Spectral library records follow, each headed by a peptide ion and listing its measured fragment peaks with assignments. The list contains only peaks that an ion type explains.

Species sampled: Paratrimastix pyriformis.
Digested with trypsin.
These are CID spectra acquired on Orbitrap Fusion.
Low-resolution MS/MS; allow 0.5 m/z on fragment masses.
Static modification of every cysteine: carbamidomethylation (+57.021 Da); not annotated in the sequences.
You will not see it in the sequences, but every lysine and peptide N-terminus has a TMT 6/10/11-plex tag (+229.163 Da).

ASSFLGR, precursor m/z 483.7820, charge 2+
474.9 : 100 "precursor-H2O++"
735.4 : 86 "b5"
622.3 : 77 "b4"
792.6 : 63 "b6"
666.4 : 43 "y6"
175.2 : 24 "y1"
301.3 : 21 "b1"
215.2 : 20 "y2-NH3"
158.0 : 19 "y1-NH3"
328.3 : 12 "y3-NH3"
273.2 : 12 "a1"
594.3 : 10 "a4"
579.3 : 10 "y5"
388.2 : 9 "b2"
604.3 : 9 "b4-H2O"
707.5 : 8 "a5"
492.4 : 7 "y4"
474.3 : 6 "y4-H2O"
457.3 : 6 "b3-H2O"
345.3 : 6 "y3"
232.3 : 6 "y2"
360.4 : 3 "a2"
447.4 : 3 "a3"
648.2 : 3 "y6-H2O"
736.6 : 2 "b5 isotope"
P(correct): 0.99